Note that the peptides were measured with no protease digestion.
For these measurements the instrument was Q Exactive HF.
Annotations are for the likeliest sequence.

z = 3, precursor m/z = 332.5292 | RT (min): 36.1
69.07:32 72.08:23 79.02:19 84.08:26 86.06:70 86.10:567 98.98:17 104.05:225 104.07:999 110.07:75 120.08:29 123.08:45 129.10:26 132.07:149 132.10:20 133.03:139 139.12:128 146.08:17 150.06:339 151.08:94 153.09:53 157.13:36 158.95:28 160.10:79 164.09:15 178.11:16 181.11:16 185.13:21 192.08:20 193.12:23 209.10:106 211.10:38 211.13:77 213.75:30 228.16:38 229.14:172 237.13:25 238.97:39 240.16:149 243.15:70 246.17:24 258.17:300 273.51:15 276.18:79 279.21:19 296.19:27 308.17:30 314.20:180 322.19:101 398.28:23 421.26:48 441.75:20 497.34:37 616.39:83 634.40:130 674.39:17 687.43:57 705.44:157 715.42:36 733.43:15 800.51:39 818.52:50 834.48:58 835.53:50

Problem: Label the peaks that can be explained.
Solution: 150.06 is y1 | 674.39 is y6 | 441.75 is y8(2+) | 185.13 is b2 | 322.19 is b3 | 421.26 is b4 | 211.13 is b4(2+) | 733.43 is b7 | 715.42 is b7-H2O | 157.13 is a2 | 705.44 is a7 | 308.17 is AHV internal | 72.08 is Imm-V | 84.08 is Imm-K-NH3 | 86.10 is Imm-L/I | 104.05 is Imm-M | 110.07 is Imm-H

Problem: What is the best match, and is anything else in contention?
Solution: IAHVKPSIM, probability 0.99

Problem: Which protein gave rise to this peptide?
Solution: Zinc finger and BTB domain-containing protein 2 (ZBTB2, Q8N680, Homo sapiens), residues 236 to 244.

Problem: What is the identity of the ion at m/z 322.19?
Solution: Peak at m/z 322.19, assigned b3: the first 3 residues (IAH), charge 1+.